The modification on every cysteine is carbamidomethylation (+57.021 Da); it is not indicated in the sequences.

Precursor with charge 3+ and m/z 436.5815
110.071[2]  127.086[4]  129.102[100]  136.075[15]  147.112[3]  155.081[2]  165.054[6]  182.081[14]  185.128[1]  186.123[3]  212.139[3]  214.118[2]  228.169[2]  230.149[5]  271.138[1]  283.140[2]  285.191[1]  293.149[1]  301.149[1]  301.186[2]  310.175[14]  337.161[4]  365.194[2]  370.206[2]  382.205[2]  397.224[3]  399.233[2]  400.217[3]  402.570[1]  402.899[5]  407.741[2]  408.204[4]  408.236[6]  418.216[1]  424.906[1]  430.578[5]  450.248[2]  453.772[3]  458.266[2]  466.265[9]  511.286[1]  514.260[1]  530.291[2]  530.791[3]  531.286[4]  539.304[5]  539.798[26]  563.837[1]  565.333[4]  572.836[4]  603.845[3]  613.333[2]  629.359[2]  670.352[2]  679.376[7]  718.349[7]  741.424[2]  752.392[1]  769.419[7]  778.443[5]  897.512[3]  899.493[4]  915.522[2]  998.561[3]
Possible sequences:
1. TKGN(deam)KVNVGVKY	99%
Molecular formula: C58H98N16O18 | Calculated mass: 1306.7245 Da | Precursor mass error: -1.4 ppm | Bonds covered: 11 of 11 | Protein match: Calponin-1 (CNN1, P51911) | Taxon: Homo sapiens | Measured neutral mass: 1306.723 Da
Matched peaks: y1 +Y 182.081; y2 +K 310.175; y4 +GV 466.265; y5 +V 565.333; y6 +N 679.376; y7 +V 778.443; y8^2 +K 453.772; y9^2 +N(deam) 511.286; y10^2 +G 539.798; y11^2 +K 603.845; y11^3 402.899; b2 +TK 230.149; b5 +GN(deam)K 530.291; b6 +V 629.359; b9 +NVG 899.493; b9^2 450.248; b10 +V 998.561; b11^2 +K 563.837; y2-NH3 293.149; y10-NH3^2 531.286; b2-H2O 212.139; prec-H2O^3 430.578; int(NVG) 271.138; int(GVK) 285.191; int(KGN(deam)) 301.149; int(VNVG) 370.206; int(GN(deam)KV) 400.217; immonium Y 136.075

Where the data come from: Source organism: Homo sapiens. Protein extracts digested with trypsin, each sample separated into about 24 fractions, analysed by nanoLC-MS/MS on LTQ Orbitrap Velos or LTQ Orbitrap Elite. Fragmentation method: HCD.